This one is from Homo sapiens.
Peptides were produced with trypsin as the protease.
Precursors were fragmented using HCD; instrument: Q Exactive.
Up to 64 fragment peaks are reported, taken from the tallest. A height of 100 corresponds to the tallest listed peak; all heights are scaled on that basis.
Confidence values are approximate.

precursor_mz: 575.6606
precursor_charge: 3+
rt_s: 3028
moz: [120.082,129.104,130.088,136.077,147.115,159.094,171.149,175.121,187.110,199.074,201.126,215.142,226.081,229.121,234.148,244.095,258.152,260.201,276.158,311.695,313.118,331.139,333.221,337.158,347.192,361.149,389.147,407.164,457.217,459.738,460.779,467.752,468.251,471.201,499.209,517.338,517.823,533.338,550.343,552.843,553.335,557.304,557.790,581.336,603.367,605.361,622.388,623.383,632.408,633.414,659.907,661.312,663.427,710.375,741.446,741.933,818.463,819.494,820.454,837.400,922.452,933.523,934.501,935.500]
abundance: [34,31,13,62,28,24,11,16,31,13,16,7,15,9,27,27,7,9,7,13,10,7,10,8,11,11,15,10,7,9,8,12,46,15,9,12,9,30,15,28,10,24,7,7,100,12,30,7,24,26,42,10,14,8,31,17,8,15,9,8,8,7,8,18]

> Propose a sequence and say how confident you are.
ENYITALQAVPPRPR
Match confidence: 99%
Could also be: -

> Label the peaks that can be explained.
136.08,Imm-Y
175.12,y1
226.08,b2-H2O
244.10,b2
311.70,y5++
389.15,b3-H2O
407.16,b3
460.78,y8++
552.84,y10++
603.37,y11++
605.36,y5-NH3
622.39,y5
659.91,y12++
741.45,y13++

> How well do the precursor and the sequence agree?
The calculated m/z equals 575.6529; accordingly, the error equals +13.3 ppm.

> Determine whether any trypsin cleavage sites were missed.
None were missed.

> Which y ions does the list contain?
y1, y5, y8, y10, y11, y12 and y13.